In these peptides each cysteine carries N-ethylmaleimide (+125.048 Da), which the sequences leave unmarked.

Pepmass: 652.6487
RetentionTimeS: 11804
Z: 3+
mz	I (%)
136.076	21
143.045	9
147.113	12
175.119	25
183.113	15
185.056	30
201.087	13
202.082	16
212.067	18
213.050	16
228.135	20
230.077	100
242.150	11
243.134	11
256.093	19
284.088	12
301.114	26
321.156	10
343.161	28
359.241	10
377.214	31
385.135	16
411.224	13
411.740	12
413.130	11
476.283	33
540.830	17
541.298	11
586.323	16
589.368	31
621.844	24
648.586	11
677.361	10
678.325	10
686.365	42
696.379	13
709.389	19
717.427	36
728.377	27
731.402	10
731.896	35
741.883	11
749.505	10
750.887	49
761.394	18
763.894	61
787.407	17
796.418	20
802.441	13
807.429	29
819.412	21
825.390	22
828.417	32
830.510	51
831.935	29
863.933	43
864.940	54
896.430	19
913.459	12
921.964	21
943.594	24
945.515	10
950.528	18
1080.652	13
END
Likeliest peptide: DNAEACM[+15.9949]HLLQLVTTR, probability 99%
PTMs: oxidation on M7 | Theoretical neutral mass: 1954.9241 Da | Error: +0.1 ppm | Share of listed intensity explained: 53% | Bond coverage: 12 of 15 | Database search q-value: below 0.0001 | From protein: Protein purity of essence (poe, Q9VLT5) | Organism: Drosophila melanogaster | Observed mass: 1954.924 Da
Fragment ions:
230.077  b2
763.894  y12(2+)
830.510  y7
863.933  y14(2+)
717.427  y6
731.896  y12-64(2+)
476.283  y4
828.417  y13(2+)
377.214  y3
589.368  y5
831.935  y14-64(2+)
728.377  y11(2+)
301.114  b3
175.119  y1
943.594  y8
819.412  y13-18(2+)
796.418  y13-64(2+)
212.067  b2-18
540.830  y9(2+)
202.082  a2
213.050  b2-17
696.379  y11-64(2+)
201.087  internal AE
1080.652  y9
284.088  b3-17
242.150  internal LQ
413.130  b4-17

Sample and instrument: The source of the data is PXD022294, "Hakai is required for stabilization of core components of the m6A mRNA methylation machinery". The biological source of the sample is Drosophila melanogaster. Digestion: trypsin. Instrument used: Q Exactive Plus. Fragmentation used: HCD.